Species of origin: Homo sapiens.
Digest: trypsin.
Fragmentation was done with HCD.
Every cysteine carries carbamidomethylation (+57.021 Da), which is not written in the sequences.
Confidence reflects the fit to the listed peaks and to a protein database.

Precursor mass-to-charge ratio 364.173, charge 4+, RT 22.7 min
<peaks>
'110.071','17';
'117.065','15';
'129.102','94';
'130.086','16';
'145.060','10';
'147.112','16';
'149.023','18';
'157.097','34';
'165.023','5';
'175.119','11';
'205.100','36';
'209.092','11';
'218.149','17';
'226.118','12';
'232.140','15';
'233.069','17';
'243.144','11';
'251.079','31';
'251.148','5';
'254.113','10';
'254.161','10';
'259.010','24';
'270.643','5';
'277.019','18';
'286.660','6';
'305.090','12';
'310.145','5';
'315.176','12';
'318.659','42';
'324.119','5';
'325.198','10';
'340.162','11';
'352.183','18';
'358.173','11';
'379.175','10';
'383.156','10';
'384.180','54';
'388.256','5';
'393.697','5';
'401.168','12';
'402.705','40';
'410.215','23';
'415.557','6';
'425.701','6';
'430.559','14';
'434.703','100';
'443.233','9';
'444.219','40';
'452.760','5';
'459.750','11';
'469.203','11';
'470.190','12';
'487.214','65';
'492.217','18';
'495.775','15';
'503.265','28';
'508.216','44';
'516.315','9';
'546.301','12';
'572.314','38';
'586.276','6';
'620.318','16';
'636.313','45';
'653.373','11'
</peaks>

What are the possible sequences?
NKDEVTMKEM[Oxidation]GR
Assignment confidence: 99%

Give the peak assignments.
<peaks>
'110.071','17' none;
'117.065','15' none;
'129.102','94' none;
'130.086','16' none;
'145.060','10' none;
'147.112','16' none;
'149.023','18' none;
'157.097','34' none;
'165.023','5' none;
'175.119','11' y1;
'205.100','36' none;
'209.092','11' none;
'218.149','17' none;
'226.118','12' b2-NH3;
'232.140','15' y2;
'233.069','17' none;
'243.144','11' b2;
'251.079','31' none;
'251.148','5' none;
'254.113','10' none;
'254.161','10' none;
'259.010','24' none;
'270.643','5' none;
'277.019','18' none;
'286.660','6' y5-CH4SO²⁺;
'305.090','12' none;
'310.145','5' y5-NH3²⁺;
'315.176','12' y3-CH4SO;
'318.659','42' y5²⁺;
'324.119','5' none;
'325.198','10' none;
'340.162','11' b3-H2O;
'352.183','18' y6-CH4SO²⁺;
'358.173','11' b3;
'379.175','10' y3;
'383.156','10' none;
'384.180','54' y6²⁺;
'388.256','5' none;
'393.697','5' none;
'401.168','12' none;
'402.705','40' y7-CH4SO²⁺;
'410.215','23' none;
'415.557','6' none;
'425.701','6' y7-H2O²⁺;
'430.559','14' none;
'434.703','100' y7²⁺;
'443.233','9' none;
'444.219','40' y4-CH4SO;
'452.760','5' none;
'459.750','11' none;
'469.203','11' b4-H2O;
'470.190','12' b4-NH3;
'487.214','65' b4;
'492.217','18' none;
'495.775','15' none;
'503.265','28' none;
'508.216','44' y4;
'516.315','9' none;
'546.301','12' none;
'572.314','38' y5-CH4SO;
'586.276','6' none;
'620.318','16' none;
'636.313','45' y5;
'653.373','11' none
</peaks>

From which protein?
Fibronectin type III domain-containing protein 5 (FNDC5, Q8NAU1), residues 183 to 194.

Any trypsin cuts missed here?
The sequence shows 2: after K2 and K8.